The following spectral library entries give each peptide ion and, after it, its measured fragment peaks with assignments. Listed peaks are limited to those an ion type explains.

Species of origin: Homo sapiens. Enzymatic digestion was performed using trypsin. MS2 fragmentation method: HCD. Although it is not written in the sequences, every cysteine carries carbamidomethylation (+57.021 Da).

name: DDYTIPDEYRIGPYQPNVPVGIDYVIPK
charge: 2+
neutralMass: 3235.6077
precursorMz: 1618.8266
mass: [129.103, 136.076, 147.113, 226.157, 244.167, 339.240, 357.251, 367.235, 378.167, 394.125, 477.164, 482.265, 495.176, 590.250, 619.384, 645.327, 716.393, 734.409, 904.516, 1100.639, 1209.158, 1209.663, 1315.178, 1315.691, 1381.633, 1382.658, 1410.804, 1488.721, 1698.772, 1826.822, 2137.009]
rel_int: [13, 15, 16, 14, 100, 8, 29, 7, 6, 10, 41, 19, 25, 24, 31, 12, 7, 7, 9, 30, 13, 21, 8, 20, 7, 4, 8, 4, 4, 17, 21]
ion: ["y1-H2O", "imm. Y", "y1", "y2-H2O", "y2", "y3-H2O", "y3", "int. PVGI", "int. DYV", "b3", "b4-H2O", "int. PVGID", "b4", "b5-H2O", "y5", "int. PVGIDY", "y6-H2O", "y6", "y8", "y10", "y21(2+)", "y21(2+) isotope", "y23(2+)", "y23(2+) isotope", "b11", "b24-NH3(2+)", "y13", "b26-NH3(2+)", "b14", "b15", "b18"]
Match confidence: 99%

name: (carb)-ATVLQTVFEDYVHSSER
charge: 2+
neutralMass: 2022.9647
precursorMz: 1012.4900
mass: [120.081, 136.076, 173.128, 175.119, 198.087, 201.124, 216.097, 242.150, 287.172, 297.156, 315.166, 341.216, 343.199, 391.193, 428.250, 478.227, 615.285, 639.346, 657.356, 714.356, 734.835, 738.414, 877.412, 904.935, 992.446, 1003.981, 1121.481, 1268.551, 1367.620, 1468.672, 1578.726, 1579.692, 1596.727, 1709.825]
rel_int: [14, 4, 5, 20, 21, 6, 28, 7, 5, 53, 100, 4, 5, 5, 53, 22, 42, 40, 7, 6, 6, 17, 38, 5, 20, 6, 33, 96, 54, 62, 8, 19, 38, 36]
ion: ["imm. F", "imm. Y", "int. TV-CO", "y1", "b2-H2O", "int. TV", "b2", "int. LQ", "a3", "b3-H2O", "b3", "int. VLQ", "int. LQT", "y3", "b4", "y4", "y5", "b6-H2O", "b6", "y6", "y12(2+)", "b7-H2O", "y7", "y15(2+)", "y8", "precursor-NH3(2+)", "y9", "y10", "y11", "y12", "y13-H2O", "y13-NH3", "y13", "y14"]
Match confidence: 99%

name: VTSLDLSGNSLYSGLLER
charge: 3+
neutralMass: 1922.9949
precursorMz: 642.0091
mass: [136.076, 173.129, 175.120, 183.113, 201.124, 223.109, 229.119, 241.094, 251.103, 258.146, 259.105, 270.146, 287.135, 304.163, 316.152, 346.137, 383.233, 400.223, 417.199, 417.248, 429.236, 498.258, 516.268, 587.353, 611.341, 629.353, 656.378, 657.364, 674.386, 698.376, 716.384, 773.400, 819.439, 837.449, 887.445, 950.535, 956.471, 974.481, 1037.565, 1069.555, 1208.638, 1295.669]
rel_int: [35, 19, 13, 4, 20, 4, 3, 3, 3, 4, 4, 8, 3, 6, 10, 3, 3, 3, 4, 14, 2, 5, 7, 38, 4, 4, 3, 2, 78, 4, 2, 2, 6, 100, 3, 12, 9, 8, 6, 2, 2, 3]
ion: ["imm. Y", "a2", "y1", "b2-H2O", "b2", "int. YS-CO", "int. LD", "int. SGN-H2O", "int. YS", "int. LSG", "int. SGN", "b3-H2O", "y2-NH3", "y2", "int. SLD", "int. SGNS", "b4-H2O", "y3-NH3", "int. TSLD", "y3", "int. SLDL", "b5-H2O", "b5", "y5", "b6-H2O", "b6", "y6-H2O", "y6-NH3", "y6", "b7-H2O", "b7", "b8", "y7-H2O", "y7", "b9", "y8", "b10-H2O", "b10", "y9", "b11-H2O", "y11", "y12"]
Match confidence: 99%

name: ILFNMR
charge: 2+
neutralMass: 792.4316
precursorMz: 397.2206
mass: [120.080, 175.119, 199.180, 227.174, 262.118, 289.132, 306.157, 403.177, 420.200, 550.243, 567.268, 680.350]
rel_int: [8, 7, 29, 10, 7, 3, 2, 5, 9, 2, 100, 46]
ion: ["imm. F", "y1", "a2", "b2", "int. FN", "y2-NH3", "y2", "y3-NH3", "y3", "y4-NH3", "y4", "y5"]
Match confidence: 99%